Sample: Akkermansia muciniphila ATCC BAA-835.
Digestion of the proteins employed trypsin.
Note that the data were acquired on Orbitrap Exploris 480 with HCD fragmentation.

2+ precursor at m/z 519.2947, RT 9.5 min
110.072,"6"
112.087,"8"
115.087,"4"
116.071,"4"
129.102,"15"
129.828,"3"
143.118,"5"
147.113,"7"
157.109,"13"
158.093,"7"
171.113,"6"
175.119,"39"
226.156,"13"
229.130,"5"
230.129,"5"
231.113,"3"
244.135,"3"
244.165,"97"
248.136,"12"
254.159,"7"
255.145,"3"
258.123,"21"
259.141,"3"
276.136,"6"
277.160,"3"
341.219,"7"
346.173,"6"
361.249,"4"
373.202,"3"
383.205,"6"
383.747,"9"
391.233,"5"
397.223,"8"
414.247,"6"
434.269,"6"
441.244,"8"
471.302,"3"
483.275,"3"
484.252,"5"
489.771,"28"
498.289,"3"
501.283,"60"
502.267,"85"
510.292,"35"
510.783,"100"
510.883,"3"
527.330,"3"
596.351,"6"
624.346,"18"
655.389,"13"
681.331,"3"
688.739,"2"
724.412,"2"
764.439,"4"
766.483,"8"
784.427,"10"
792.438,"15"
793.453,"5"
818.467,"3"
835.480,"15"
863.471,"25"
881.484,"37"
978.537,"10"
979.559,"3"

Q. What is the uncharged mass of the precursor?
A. Result 1036.575 Da; calc: (m/z − 1.00728) × 2.

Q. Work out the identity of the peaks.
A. imm R-NH3 (112.087), y1-H2O (157.109), y1-NH3 (158.093), y1 (175.119), y2-NH3 (229.130), b2 (254.159), b3 (383.205), y4-NH3 (397.223), y4 (414.247), y8++ (441.244), precursor-H2O++ (510.292), precursor-NH3++ (510.783), y5 (527.330), a5 (596.351), b5 (624.346), y6 (655.389), a7 (764.439), y7 (784.427), b7 (792.438), a8 (835.480), b8 (863.471), y8 (881.484)

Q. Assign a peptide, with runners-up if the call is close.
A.
  RPEQLPAAR | 99%

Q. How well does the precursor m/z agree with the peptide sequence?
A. The calculated value is m/z 519.2962, and the resulting error is -2.8 ppm.

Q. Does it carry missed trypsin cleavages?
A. Zero.

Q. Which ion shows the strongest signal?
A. Ion precursor-NH3++ is the peak at m/z 510.783: the whole peptide after loss of ammonia.

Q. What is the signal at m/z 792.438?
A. The ion at m/z 792.438 is b7, corresponding to the first 7 residues (RPEQLPA), charge 1+.